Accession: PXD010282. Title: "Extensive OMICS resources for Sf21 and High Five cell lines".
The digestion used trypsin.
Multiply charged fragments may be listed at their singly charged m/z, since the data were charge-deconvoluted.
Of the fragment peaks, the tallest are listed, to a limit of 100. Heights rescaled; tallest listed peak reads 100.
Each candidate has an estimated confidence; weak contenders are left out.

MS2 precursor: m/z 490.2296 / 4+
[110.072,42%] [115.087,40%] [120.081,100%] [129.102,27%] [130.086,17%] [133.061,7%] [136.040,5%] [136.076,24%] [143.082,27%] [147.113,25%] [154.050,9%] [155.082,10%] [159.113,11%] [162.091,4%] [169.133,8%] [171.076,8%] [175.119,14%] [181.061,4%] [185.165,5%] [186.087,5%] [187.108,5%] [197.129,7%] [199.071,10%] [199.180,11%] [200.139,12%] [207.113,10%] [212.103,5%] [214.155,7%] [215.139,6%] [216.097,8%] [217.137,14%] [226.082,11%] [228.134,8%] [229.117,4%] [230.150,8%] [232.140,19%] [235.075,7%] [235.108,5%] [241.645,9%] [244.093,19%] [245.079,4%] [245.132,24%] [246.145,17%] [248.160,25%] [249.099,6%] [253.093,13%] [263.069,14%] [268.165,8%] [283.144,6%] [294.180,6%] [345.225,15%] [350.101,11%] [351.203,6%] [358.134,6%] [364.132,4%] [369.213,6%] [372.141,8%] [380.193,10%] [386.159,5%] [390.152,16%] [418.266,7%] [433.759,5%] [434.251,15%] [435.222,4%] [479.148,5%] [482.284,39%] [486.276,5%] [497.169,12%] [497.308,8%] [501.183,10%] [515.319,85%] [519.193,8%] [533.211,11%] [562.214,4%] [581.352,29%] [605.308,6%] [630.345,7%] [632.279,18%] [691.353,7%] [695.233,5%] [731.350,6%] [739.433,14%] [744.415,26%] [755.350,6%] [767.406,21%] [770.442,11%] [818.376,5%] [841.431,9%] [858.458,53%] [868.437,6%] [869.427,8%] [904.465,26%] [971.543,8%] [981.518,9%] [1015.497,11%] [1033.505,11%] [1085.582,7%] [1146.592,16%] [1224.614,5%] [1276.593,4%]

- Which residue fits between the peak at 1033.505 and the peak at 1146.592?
  Observed difference: 113.087. Matching residue: leucine or isoleucine (L/I). Residue mass: 113.084.

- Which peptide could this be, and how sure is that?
  #1 FSM(+15.99)DESVIEHHDPGLTK [0.99]

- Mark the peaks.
  147.113: y1, 248.160: y2, 418.266: y4, 515.319: y5, 630.345: y6, 767.406: y7, 904.465: y8, 1033.505: y9, 1146.592: y10, 235.108: b2, 497.169: b4, 129.102: y1-18, 130.086: y1-17, 230.150: y2-18, 497.308: y5-18, 1015.497: y9-18, 364.132: b3-18, 562.214: b5-64, 695.233: b6-18, 207.113: a2, 268.165: internal-PGL, 350.101: internal-SM(+15.99)D, 369.213: internal-PGLT, 380.193: internal-IEH, 390.152: internal-HHD, 479.148: internal-SM(+15.99)DE, 519.193: internal-EHHD, 110.072: imm(H), 120.081: imm(F)

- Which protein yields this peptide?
  SFRICE_002289 (SFRICE_002289, A0A2H1WPJ2, Spodoptera frugiperda), residues 665 to 681; the same sequence is also encoded elsewhere (other genes: 1).